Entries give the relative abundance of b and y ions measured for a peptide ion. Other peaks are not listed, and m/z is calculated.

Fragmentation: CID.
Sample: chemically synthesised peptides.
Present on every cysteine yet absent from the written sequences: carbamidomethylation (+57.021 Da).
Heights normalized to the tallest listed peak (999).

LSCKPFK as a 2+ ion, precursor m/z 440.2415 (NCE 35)
147.113	110	y1
201.123	270	b2
245.128	30	b4++
293.655	30	b5++
294.181	70	y2
340.183	659	y5++
361.154	70	b3
367.189	30	b6++
383.699	859	y6++
391.234	420	y3
489.249	40	b4
519.329	200	y4
586.302	60	b5
679.360	999	y5
733.370	370	b6
766.392	649	y6

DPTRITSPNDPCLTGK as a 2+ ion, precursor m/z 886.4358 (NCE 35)
305.182	10	y3
418.266	10	y4
675.349	599	y6
677.806	40	b12++
684.367	30	b6
771.400	40	b7
780.396	40	y14++
784.872	120	b14++
790.376	10	y7
828.922	999	y15++
868.452	30	b8
982.495	190	b9
1001.472	50	y9
1088.504	20	y10
1097.522	460	b10
1189.552	10	y11
1467.690	10	b13
1568.737	20	b14

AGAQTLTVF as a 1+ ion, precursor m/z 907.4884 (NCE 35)
429.209	20	b5
479.286	39	y4
542.293	176	b6
580.334	39	y5
643.341	157	b7
708.393	39	y6
742.409	999	b8
836.451	20	y8

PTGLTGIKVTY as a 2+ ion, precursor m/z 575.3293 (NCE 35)
182.081	222	y1
199.108	173	b2
256.129	197	b3
283.129	542	y2
312.192	37	y5++
340.703	25	y6++
369.213	506	b4
382.197	74	y3
384.734	37	b8++
434.269	222	b9++
470.261	555	b5
476.279	432	y9++
484.792	604	b10++
510.292	604	y4
527.282	173	b6
623.376	197	y5
640.366	666	b7
680.398	629	y6
768.461	234	b8
781.445	999	y7
867.530	728	b9
894.529	62	y8
951.551	691	y9
968.578	469	b10
1052.599	173	y10